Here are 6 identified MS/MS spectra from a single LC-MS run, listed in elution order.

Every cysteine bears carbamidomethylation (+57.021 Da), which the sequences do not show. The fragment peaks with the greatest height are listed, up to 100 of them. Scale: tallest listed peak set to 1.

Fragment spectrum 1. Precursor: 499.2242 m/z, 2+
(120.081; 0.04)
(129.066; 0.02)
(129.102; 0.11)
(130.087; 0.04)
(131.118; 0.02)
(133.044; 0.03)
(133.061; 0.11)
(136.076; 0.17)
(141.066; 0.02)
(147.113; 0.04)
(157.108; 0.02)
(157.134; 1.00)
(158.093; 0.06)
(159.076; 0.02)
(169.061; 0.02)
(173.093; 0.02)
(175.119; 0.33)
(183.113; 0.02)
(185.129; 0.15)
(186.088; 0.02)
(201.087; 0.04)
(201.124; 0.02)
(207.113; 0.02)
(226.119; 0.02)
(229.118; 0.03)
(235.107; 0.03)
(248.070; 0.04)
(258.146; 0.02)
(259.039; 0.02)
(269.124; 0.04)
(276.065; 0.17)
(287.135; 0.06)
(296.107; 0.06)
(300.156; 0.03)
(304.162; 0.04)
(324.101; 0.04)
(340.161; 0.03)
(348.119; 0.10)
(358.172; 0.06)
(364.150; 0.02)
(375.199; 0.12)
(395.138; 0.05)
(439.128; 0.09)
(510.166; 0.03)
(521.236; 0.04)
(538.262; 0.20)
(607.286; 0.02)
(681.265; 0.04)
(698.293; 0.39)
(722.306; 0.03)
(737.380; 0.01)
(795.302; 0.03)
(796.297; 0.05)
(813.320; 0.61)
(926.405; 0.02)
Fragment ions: 175.119 -> y1, 304.162 -> y2, 375.199 -> y3, 538.262 -> y4, 698.293 -> y5, 813.320 -> y6, 926.405 -> y7, 185.129 -> b2, 300.156 -> b3, 157.108 -> y1-18, 158.093 -> y1-17, 287.135 -> y2-17, 358.172 -> y3-17, 521.236 -> y4-17, 681.265 -> y5-17, 795.302 -> y6-18, 796.297 -> y6-17, 157.134 -> a2, 173.093 -> int(AE-28), 201.087 -> int(AE), 201.124 -> int(ID-28), 207.113 -> int(YA-28), 229.118 -> int(ID), 235.107 -> int(YA), 248.070 -> int(DC-28), 276.065 -> int(DC), 296.107 -> int(CY-28), 324.101 -> int(CY), 364.150 -> int(YAE), 395.138 -> int(CYA), 439.128 -> int(DCY), 510.166 -> int(DCYA), 133.044 -> imm C(cam), 136.076 -> imm Y
First choice: AIDCYAER (0.99)

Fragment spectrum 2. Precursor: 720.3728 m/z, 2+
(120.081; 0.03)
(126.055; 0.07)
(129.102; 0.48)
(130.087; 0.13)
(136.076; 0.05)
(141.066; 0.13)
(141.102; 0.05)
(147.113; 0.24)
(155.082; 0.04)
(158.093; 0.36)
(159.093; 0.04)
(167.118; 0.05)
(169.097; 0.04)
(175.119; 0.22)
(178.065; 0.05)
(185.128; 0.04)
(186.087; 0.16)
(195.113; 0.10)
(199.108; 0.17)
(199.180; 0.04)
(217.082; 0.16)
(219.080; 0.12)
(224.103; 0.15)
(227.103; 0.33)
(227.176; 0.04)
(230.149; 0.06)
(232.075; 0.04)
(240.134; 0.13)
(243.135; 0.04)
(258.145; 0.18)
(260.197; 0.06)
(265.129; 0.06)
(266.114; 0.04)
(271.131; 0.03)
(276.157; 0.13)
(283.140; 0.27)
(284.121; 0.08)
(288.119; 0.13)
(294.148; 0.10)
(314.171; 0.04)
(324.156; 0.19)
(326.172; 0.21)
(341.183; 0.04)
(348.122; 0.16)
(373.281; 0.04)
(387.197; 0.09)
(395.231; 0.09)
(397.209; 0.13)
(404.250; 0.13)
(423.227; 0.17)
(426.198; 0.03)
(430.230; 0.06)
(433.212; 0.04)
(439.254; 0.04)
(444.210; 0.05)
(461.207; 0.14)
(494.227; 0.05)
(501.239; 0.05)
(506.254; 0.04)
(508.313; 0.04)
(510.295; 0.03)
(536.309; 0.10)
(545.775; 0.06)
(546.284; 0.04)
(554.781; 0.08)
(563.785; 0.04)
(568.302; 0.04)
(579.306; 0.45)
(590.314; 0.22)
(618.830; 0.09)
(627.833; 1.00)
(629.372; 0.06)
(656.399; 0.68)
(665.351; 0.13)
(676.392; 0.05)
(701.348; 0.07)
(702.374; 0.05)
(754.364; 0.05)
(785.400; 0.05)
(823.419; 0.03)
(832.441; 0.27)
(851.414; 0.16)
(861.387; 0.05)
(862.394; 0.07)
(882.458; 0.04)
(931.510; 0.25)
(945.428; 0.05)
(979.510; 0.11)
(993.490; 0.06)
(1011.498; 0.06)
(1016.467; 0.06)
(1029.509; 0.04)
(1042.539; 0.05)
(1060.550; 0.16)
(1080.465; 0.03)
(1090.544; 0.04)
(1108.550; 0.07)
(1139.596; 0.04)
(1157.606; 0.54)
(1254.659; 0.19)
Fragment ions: 147.113 -> y1, 276.157 -> y2, 404.250 -> y3, 590.314 -> y5, 832.441 -> y7, 931.510 -> y8, 1060.550 -> y9, 1157.606 -> y10, 579.306 -> y10^2, 1254.659 -> y11, 627.833 -> y11^2, 186.087 -> b2, 283.140 -> b3, 129.102 -> y1-18, 130.087 -> y1-17, 258.145 -> y2-18, 701.348 -> y6-18, 1042.539 -> y9-18, 1139.596 -> y10-18, 618.830 -> y11-18^2, 265.129 -> b3-18, 266.114 -> b3-17, 158.093 -> a2, 141.102 -> int(AP-28), 167.118 -> int(PP-28), 169.097 -> int(AP), 195.113 -> int(PP), 199.108 -> int(PE-28), 227.103 -> int(PE), 243.135 -> int(IE), 324.156 -> int(PPE), 326.172 -> int(PEV), 423.227 -> int(PPEV), 439.254 -> int(PEVI), 444.210 -> int(EGEK), 536.309 -> int(PPEVI), 568.302 -> int(PEVIE), 665.351 -> int(PPEVIE)
First choice: NAPPEVIEGEKEK (0.99)

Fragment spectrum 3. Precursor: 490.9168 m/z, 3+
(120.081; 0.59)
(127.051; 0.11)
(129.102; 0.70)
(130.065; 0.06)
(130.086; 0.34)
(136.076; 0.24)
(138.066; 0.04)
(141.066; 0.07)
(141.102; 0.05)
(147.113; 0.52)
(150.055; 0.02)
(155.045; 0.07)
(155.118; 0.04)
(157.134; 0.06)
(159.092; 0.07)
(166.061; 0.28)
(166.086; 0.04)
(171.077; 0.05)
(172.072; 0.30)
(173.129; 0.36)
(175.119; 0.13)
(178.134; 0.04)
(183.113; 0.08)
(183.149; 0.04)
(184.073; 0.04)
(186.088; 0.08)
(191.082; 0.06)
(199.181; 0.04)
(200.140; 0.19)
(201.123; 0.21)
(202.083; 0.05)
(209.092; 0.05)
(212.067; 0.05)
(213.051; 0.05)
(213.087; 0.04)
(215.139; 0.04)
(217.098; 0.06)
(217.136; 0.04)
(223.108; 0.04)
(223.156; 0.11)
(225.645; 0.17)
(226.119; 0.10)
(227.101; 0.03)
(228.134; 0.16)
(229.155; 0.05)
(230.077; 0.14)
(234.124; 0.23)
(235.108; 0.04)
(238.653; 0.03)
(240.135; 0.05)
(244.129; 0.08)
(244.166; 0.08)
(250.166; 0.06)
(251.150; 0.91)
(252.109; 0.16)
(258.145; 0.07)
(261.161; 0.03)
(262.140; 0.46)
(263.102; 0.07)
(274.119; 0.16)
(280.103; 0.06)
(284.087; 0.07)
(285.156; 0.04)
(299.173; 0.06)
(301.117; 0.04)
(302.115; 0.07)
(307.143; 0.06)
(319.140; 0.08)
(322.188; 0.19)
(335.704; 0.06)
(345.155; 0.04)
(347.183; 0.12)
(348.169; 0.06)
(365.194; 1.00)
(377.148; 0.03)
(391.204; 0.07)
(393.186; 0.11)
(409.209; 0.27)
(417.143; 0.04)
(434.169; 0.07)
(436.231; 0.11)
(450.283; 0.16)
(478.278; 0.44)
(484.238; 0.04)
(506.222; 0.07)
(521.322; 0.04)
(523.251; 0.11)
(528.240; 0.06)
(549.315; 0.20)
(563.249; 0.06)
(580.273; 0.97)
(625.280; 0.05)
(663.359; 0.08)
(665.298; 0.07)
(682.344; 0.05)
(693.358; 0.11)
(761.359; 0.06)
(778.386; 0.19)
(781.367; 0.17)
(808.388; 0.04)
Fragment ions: 147.113 -> y1, 262.140 -> y2, 409.209 -> y3, 523.251 -> y4, 580.273 -> y5, 693.358 -> y6, 347.183 -> y6^2, 808.388 -> y7, 251.150 -> b2, 365.194 -> b3, 478.278 -> b4, 549.315 -> b5, 663.359 -> b6, 778.386 -> b7, 129.102 -> y1-18, 130.086 -> y1-17, 244.129 -> y2-18, 506.222 -> y4-17, 563.249 -> y5-17, 348.169 -> b3-17, 761.359 -> b7-17, 223.156 -> a2, 450.283 -> a4, 521.322 -> a5, 172.072 -> int(GN), 186.088 -> int(AN), 200.140 -> int(NI-28), 202.083 -> int(ND-28), 228.134 -> int(NI), 230.077 -> int(ND), 235.108 -> int(FD-28), 252.109 -> int(HN), 263.102 -> int(FD), 285.156 -> int(IGN), 299.173 -> int(NIA), 301.117 -> int(AND), 319.140 -> int(GNF), 377.148 -> int(NFD), 434.169 -> int(GNFD), 436.231 -> int(HNIA), 120.081 -> imm F
First choice: IHNIANDIGNFDK (0.99)

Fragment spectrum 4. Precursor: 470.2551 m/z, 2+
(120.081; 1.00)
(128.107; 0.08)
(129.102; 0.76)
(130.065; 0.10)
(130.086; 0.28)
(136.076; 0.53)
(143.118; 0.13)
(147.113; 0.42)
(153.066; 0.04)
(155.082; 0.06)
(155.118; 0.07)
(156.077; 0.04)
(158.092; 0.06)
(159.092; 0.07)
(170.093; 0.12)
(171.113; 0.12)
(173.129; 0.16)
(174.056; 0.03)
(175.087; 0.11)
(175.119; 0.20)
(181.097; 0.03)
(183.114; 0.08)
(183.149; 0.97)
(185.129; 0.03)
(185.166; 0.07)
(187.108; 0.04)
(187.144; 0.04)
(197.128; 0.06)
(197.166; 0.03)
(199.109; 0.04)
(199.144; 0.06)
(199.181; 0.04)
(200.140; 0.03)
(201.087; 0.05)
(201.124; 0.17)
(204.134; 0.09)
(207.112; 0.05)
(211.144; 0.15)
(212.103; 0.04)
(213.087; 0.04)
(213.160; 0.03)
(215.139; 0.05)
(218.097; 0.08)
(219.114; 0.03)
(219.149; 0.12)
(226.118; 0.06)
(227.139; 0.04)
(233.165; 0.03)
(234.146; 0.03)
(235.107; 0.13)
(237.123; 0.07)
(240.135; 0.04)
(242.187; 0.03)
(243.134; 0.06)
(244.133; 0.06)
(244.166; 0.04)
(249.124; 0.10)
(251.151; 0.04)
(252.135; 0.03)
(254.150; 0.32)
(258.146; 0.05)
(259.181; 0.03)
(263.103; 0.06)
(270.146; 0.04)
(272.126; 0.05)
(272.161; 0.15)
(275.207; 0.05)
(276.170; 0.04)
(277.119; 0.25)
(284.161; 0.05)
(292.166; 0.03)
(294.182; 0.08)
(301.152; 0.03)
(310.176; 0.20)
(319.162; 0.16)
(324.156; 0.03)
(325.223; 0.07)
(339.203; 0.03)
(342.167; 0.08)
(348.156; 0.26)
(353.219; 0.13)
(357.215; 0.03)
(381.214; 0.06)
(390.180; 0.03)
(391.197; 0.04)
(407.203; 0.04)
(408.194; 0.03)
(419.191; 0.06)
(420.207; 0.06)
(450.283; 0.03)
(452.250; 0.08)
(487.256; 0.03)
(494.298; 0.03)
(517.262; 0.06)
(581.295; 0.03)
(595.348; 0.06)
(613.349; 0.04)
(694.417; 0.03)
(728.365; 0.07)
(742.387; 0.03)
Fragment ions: 147.113 -> y1, 294.182 -> y2, 494.298 -> y4, 595.348 -> y5, 694.417 -> y6, 129.102 -> y1-18, 130.086 -> y1-17, 276.170 -> y2-18, 218.097 -> a2, 120.081 -> imm F
First choice: NMVTSLFK (0.95)

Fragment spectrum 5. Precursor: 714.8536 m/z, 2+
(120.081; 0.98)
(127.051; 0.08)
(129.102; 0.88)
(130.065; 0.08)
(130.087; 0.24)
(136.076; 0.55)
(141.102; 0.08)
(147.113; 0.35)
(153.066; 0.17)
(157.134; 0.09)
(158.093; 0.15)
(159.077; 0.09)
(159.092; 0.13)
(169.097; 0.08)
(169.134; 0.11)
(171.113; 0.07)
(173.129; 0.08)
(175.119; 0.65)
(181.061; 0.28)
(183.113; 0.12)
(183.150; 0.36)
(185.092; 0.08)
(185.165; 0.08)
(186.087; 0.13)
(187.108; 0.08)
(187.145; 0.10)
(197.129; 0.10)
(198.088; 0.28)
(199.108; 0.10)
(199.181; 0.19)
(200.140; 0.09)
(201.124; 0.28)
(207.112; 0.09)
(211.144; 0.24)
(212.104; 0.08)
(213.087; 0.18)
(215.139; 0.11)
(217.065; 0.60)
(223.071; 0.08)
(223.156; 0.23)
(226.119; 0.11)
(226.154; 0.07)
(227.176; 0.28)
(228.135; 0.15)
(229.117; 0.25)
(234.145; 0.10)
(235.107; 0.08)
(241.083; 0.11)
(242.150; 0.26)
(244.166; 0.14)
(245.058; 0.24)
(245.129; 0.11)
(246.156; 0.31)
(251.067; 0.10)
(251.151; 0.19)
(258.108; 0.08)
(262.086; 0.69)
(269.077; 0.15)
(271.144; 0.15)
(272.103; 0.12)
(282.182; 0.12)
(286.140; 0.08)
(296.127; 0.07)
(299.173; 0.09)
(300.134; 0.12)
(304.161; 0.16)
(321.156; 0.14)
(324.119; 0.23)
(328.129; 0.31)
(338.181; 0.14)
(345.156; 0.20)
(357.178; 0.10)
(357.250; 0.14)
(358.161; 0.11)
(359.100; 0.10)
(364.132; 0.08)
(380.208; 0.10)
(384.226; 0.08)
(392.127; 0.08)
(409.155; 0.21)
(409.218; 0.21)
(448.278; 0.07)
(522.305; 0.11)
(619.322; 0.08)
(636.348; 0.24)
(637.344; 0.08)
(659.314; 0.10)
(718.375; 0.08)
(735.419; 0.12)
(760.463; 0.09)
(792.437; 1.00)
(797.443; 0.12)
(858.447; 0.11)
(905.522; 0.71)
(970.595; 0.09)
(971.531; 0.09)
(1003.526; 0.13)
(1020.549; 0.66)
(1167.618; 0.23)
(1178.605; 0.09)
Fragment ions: 175.119 -> y1, 338.181 -> y2, 409.218 -> y3, 522.305 -> y4, 636.348 -> y5, 735.419 -> y6, 792.437 -> y7, 905.522 -> y8, 1020.549 -> y9, 1167.618 -> y10, 262.086 -> b2, 409.155 -> b3, 158.093 -> y1-17, 321.156 -> y2-17, 619.322 -> y5-17, 1003.526 -> y9-17, 198.088 -> b2-64, 245.058 -> b2-17, 345.156 -> b3-64, 392.127 -> b3-17, 286.140 -> int(DLG), 299.173 -> int(NLA), 384.226 -> int(LGVN), 120.081 -> imm F, 136.076 -> imm Y
First choice: M[+15.9949]NFDLGVNLAYR (0.99)

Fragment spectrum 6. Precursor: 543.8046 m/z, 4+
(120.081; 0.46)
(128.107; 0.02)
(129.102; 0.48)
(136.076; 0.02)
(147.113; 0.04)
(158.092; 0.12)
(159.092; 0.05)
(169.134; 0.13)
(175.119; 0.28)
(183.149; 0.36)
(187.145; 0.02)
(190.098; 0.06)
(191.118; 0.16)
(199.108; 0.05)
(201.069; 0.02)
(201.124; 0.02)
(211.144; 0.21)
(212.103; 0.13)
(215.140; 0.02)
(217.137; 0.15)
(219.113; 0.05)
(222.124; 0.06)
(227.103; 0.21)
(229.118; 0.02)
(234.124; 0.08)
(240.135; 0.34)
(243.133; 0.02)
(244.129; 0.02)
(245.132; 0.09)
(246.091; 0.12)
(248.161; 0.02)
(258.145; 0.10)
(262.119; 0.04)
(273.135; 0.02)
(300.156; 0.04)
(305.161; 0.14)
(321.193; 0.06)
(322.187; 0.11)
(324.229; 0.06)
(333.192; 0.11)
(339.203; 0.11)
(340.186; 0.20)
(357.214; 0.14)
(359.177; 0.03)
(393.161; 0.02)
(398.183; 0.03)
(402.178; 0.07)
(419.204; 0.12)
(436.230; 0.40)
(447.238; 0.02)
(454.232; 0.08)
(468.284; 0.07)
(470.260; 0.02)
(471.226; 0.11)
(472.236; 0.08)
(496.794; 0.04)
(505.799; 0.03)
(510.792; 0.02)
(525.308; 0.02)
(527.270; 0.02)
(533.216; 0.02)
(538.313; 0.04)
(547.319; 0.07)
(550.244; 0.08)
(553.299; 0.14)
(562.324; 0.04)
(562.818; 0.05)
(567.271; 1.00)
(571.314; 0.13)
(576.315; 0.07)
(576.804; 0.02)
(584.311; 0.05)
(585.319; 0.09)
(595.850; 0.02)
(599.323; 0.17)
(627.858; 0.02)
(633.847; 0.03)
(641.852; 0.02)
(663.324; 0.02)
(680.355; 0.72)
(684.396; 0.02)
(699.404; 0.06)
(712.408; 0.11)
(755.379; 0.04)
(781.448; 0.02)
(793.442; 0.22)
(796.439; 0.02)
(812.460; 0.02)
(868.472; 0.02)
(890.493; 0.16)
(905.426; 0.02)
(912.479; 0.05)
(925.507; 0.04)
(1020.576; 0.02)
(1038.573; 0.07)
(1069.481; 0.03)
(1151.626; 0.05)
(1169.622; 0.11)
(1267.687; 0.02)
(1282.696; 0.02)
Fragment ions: 175.119 -> y1, 322.187 -> y2, 436.230 -> y3, 567.271 -> y4, 680.355 -> y5, 793.442 -> y6, 890.493 -> y7, 258.145 -> b2, 357.214 -> b3, 472.236 -> b4, 571.314 -> b5, 699.404 -> b6, 925.507 -> b8, 1038.573 -> b9, 1169.622 -> b10, 585.319 -> b10^2, 1282.696 -> b11, 641.852 -> b11^2, 158.092 -> y1-17, 305.161 -> y2-17, 419.204 -> y3-17, 550.244 -> y4-17, 663.324 -> y5-17, 240.135 -> b2-18, 339.203 -> b3-18, 340.186 -> b3-17, 454.232 -> b4-18, 553.299 -> b5-18, 1020.576 -> b9-18, 510.792 -> b9-18^2, 576.315 -> b10-18^2, 576.804 -> b10-17^2, 183.149 -> int(IP-28), 199.108 -> int(PE-28), 211.144 -> int(IP), 215.140 -> int(EI-28), 217.137 -> int(IM-28), 227.103 -> int(PE), 234.124 -> int(NF-28), 243.133 -> int(EI), 245.132 -> int(IM), 246.091 -> int(MN), 262.119 -> int(NF), 324.229 -> int(IPL), 359.177 -> int(IMN), 393.161 -> int(MNF), 468.284 -> int(KPEI), 471.226 -> int(PEIM), 584.311 -> int(PEIMI), 120.081 -> imm F
First choice: EKVDVKPEIMIPLIMNFR (0.99)

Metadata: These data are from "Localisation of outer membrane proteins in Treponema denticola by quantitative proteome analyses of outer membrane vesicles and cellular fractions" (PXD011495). Organism: Treponema denticola ATCC 35405. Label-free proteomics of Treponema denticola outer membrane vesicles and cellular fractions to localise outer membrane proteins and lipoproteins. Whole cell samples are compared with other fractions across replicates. Experimental condition: strain: ATCC 35405. Protease: trypsin. Data were collected with HCD fragmentation on Q Exactive.